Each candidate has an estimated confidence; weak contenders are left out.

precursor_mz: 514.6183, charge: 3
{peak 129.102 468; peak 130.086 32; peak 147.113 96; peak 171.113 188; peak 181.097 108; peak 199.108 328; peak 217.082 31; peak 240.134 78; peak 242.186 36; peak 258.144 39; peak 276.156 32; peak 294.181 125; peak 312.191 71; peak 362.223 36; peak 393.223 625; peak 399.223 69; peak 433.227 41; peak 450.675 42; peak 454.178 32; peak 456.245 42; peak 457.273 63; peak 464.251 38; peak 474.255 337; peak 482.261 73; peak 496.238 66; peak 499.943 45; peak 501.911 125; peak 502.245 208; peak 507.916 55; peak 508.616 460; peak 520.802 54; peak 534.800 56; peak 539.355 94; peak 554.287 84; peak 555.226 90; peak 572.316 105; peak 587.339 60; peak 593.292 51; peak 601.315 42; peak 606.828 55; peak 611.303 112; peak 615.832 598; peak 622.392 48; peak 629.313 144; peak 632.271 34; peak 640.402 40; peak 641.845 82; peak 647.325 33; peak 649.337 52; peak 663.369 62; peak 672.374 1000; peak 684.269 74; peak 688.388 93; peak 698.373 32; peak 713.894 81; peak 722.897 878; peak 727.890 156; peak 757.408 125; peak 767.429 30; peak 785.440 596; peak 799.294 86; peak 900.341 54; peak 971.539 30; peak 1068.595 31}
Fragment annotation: 147.113 (y1); 276.156 (y2); 474.255 (y4); 587.339 (y5); 688.388 (y6); 785.440 (y7); 393.223 (y7++); 457.273 (y8++); 572.316 (y10++); 615.832 (y11++); 672.374 (y12++); 722.897 (y13++); 199.108 (b2); 312.191 (b3); 399.223 (b4); 629.313 (b6); 757.408 (b7); 1068.595 (b10); 534.800 (b10++); 698.373 (b13++); 129.102 (y1-H2O); 130.086 (y1-NH3); 258.144 (y2-H2O); 456.245 (y4-H2O); 767.429 (y7-H2O); 606.828 (y11-H2O++); 663.369 (y12-H2O++); 713.894 (y13-H2O++); 181.097 (b2-H2O); 294.181 (b3-H2O); 482.261 (b5-H2O); 611.303 (b6-H2O); 171.113 (a2); 601.315 (a6); 508.616 (parent-H2O+++)
Interpretation: PTISTEKPTIPTEK (confident)
Modified residues: none
Calculated mass: 1540.8348 Da
Share of listed intensity explained: 79%
Backbone bonds with an ion: 11 of 13
Residues whose order the peaks leave open: T5-E6, P11-T12

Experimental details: The sample: run type: standard. MS/MS fragmentation: HCD. The sample consists of synthetic peptides.